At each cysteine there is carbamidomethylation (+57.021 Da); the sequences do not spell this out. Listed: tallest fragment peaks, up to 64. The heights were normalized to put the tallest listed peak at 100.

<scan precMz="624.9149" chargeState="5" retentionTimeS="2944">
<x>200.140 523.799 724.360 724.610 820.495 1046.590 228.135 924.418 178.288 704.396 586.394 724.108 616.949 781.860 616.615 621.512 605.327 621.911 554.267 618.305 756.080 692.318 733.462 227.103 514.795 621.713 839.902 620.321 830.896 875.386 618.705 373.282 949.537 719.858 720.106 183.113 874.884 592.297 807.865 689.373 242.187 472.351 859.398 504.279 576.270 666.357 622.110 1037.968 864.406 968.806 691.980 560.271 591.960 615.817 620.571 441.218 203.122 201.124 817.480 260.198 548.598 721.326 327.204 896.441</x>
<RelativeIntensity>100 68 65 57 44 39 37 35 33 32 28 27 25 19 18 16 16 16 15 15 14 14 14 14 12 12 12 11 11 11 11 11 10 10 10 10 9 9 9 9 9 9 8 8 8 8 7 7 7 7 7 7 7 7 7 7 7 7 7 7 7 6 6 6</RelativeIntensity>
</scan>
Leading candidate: TKMYKNIVDGNHQMEPGMPESFNVLLK
Confidence: probable
Modified residues: none; Elemental formula: C137H218N36O41S3; Calculated mass: 3119.5242 Da; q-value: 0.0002; Protein's organism: Escherichia coli; Observed mass: 3119.538 Da
Fragment ions:
ion	m/z
y2-H2O	242.187
y2	260.198
internal-NIV	327.204
y3	373.282
y4	472.351
y9-H2O(2+)	514.795
y9(2+)	523.799
b14(3+)	554.267
y5	586.394
parent-NH3(5+)	621.512
parent-NH3(5+)+i	621.713
parent-NH3(5+)+2i	621.911
parent-NH3(5+)+3i	622.110
y12(2+)	666.357
b18(3+)	692.318
y6	733.462
y7	820.495
b14(2+)	830.896
y8	949.537
y9	1046.590

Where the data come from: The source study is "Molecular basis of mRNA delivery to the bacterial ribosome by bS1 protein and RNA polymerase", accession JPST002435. Sample origin: Escherichia coli. Recorded for this sample: fraction: peptide SEC fraction 7. Cleavage enzyme: trypsin. Fragment spectra were generated by HCD and measured on Orbitrap Fusion Lumos.